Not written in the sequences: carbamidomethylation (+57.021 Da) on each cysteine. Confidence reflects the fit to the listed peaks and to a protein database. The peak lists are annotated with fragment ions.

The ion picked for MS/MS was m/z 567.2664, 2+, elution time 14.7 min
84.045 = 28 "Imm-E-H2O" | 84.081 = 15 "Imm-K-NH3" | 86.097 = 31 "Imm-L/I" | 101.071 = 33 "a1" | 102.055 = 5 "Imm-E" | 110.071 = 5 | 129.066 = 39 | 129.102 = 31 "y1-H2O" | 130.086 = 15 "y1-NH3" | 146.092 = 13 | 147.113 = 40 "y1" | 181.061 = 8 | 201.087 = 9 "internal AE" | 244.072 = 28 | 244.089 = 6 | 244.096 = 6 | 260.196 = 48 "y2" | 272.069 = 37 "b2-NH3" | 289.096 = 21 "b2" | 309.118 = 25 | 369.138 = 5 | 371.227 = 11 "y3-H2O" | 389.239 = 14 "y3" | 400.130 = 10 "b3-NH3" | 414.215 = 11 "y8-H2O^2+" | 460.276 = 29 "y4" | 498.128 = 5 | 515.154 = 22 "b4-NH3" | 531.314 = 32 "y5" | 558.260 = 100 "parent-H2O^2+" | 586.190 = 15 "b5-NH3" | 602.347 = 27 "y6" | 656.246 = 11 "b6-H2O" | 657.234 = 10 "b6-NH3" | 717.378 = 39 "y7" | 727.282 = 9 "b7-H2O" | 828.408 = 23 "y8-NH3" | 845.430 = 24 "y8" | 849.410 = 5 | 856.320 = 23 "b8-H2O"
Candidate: QCQDAAAELK
Confidence: 0.99
Runners-up: -
Chemical formula: C45H76N14O18S; Calculated mass: 1132.5183 Da; Mass error: -0.0 ppm; Matched intensity: 83%; Bonds covered: 8 of 9; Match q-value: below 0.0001; Protein: Galactokinase (NEZAVI_LOCUS8969, A0A9P0HC32); Residues: 239-248; Taxon: Nezara viridula; Observed mass: 1132.518 Da

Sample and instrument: The sample comes from Nezara viridula. The sample: material: salivary glands; sex and stage: mature female; extract: soluble protein extract, trypsin digest. The protease used was trypsin. Measurements were performed with Q Exactive Plus as the instrument.